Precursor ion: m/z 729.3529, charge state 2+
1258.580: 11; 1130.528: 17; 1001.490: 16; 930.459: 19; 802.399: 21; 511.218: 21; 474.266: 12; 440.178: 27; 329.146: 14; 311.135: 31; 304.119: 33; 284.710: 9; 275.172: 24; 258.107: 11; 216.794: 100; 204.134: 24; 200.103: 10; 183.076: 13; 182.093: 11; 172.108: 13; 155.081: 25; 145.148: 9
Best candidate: QAQEAQAQEAQAGK
How sure: secure, 99%
Lower-ranked matches: none close
Theoretical neutral mass: 1456.6906 Da
Mass error: +0.4 ppm
Share of listed intensity explained: 63%
Backbone bonds with an ion: 8 of 13
Source protein: Leiomodin-1 (LMOD1, A4IFK3)
Measured neutral mass: 1456.691 Da
Order not fixed by the main ion series: Q1-A2, A7-E9, A10-Q11, G13-K14
Ion assignments:
311.135  b3-17
440.178  b4-17
204.134  y2
275.172  y3
511.218  b5-17
802.399  y8
930.459  y9
1130.528  y11
1001.490  y10
329.146  int AQE
172.108  a2
183.076  b2-17
474.266  y5
258.107  int QE
1258.580  y12
182.093  b2-18
200.103  b2

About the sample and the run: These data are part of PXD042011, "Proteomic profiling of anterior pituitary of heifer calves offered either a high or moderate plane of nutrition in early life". The origin of the sample is Bos taurus. Frozen pituitary tissue was bead-homogenised and the protein extracted, then digested with the PreOmics iST kit. Label-free LC-MS/MS used an M-Class UPLC coupled to a Q Exactive HF-X in random order. Proteins were quantified with MaxQuant. Sample details: material: anterior pituitary; time: 21 weeks of age. Digest: trypsin. Peptides were fragmented with HCD.